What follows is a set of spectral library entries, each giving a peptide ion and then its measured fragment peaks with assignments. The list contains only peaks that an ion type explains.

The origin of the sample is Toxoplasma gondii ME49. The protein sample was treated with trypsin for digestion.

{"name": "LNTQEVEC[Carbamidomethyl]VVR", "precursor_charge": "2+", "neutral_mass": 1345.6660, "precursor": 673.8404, "ions": [[175.1190,41,"y1"],[228.1335,78,"b2"],[311.1720,17,"b3-H2O"],[329.1820,24,"b3"],[533.2870,38,"y4"],[551.7664,33,"y9-NH3 2+"],[560.2790,16,"y9 2+"],[608.7860,62,"y10-NH3 2+"],[662.3280,82,"y5"],[761.3980,92,"y6"],[890.4400,100,"y7"]]}
Estimated probability: 99%

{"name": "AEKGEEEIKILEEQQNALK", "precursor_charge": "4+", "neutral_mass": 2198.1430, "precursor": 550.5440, "ions": [[258.1237,14,"b5 2+"],[260.1964,25,"y2"],[331.2290,17,"y3"],[355.2698,13,"internal IKI"],[387.1680,17,"b7 2+"],[428.2500,12,"y4-NH3"],[445.2721,58,"y4"],[484.3098,20,"internal EIKI"],[500.2653,14,"b13 3+"],[555.2958,29,"b10-H2O 2+"],[556.3067,35,"y5-NH3"],[564.3001,33,"b10 2+"],[573.3269,100,"y5"],[620.8430,26,"b11 2+"],[684.3666,42,"y6-NH3"],[685.3629,47,"b12 2+"],[701.3940,26,"y6"],[749.8860,42,"b13 2+"],[773.3343,31,"b7"],[804.9120,13,"b14-H2O 2+"],[813.4083,13,"y7-NH3"],[830.4350,14,"y7"],[886.4150,41,"b8"]]}
Estimated probability: 99%

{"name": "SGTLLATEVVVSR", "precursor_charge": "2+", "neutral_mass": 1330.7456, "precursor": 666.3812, "ions": [[185.1296,7,"internal LA"],[246.1113,27,"b3"],[331.1954,9,"a4"],[341.1760,18,"b4-H2O"],[359.1903,11,"b4"],[361.2182,7,"y3"],[454.2660,16,"b5-H2O"],[460.2792,13,"y4"],[472.2741,8,"b5"],[525.3018,12,"b6-H2O"],[543.3055,9,"b6"],[559.3481,14,"y5"],[657.3688,9,"p-H2O 2+"],[688.3970,16,"y6"],[789.4448,45,"y7"],[842.4740,7,"y8-H2O"],[860.4840,100,"y8"],[955.5463,8,"y9-H2O"],[973.5690,49,"y9"],[1086.6448,7,"y10"]]}
Estimated probability: 99%

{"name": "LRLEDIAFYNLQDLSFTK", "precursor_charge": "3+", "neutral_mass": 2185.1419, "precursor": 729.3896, "ions": [[147.1130,10,"y1"],[242.1500,12,"internal LQ"],[248.1610,28,"y2"],[278.1160,18,"internal YN"],[314.1790,12,"b5 2+"],[476.2610,8,"y8 2+"],[482.2610,20,"y4"],[595.3460,22,"y5"],[710.3698,51,"y6"],[740.4300,44,"b6"],[811.4660,81,"b7"],[821.4040,15,"y7-NH3"],[838.4310,54,"y7"],[958.5374,100,"b8"],[1065.5601,37,"y9"],[1121.6030,20,"b9"],[1211.6052,17,"y10-NH3"],[1235.6440,36,"b10"]]}
Estimated probability: 99%

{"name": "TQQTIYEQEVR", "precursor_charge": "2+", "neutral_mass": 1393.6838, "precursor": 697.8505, "ions": [[175.1190,10,"y1"],[202.1190,7,"a2"],[212.1044,12,"b2-H2O"],[230.1130,62,"b2"],[274.1870,9,"y2"],[341.1450,5,"b3-NH3"],[358.1720,13,"b3"],[403.2300,8,"y3"],[441.2100,11,"b4-H2O"],[442.1940,6,"b4-NH3"],[459.2200,17,"b4"],[638.3190,7,"y10-H2O 2+"],[660.3309,29,"y5"],[689.3306,9,"p-NH3 2+"],[823.3940,96,"y6"],[936.4800,36,"y7"],[1037.5270,55,"y8"],[1147.5730,9,"y9-H2O"],[1148.5601,16,"y9-NH3"],[1165.5861,100,"y9"]]}
Estimated probability: 99%

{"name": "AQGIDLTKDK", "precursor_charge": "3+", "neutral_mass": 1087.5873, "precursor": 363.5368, "ions": [[147.1130,12,"y1"],[172.1080,7,"a2"],[183.0760,31,"b2-NH3"],[200.1030,29,"b2"],[262.1400,19,"y2"],[286.1400,24,"internal GID"],[302.6860,14,"y5 2+"],[357.8610,7,"p-NH3 3+"],[360.2000,19,"y6 2+"],[416.7420,11,"y7 2+"],[445.2530,87,"y8 2+"],[458.2630,10,"internal DLTK"],[473.2720,11,"y4-H2O"],[491.2830,46,"y4"],[500.2770,20,"y9-H2O 2+"],[500.7690,97,"y9-NH3 2+"],[509.2840,7,"y9 2+"],[604.3670,26,"y5"],[682.3380,6,"b7-NH3"],[719.3940,100,"y6"]]}
Estimated probability: 99%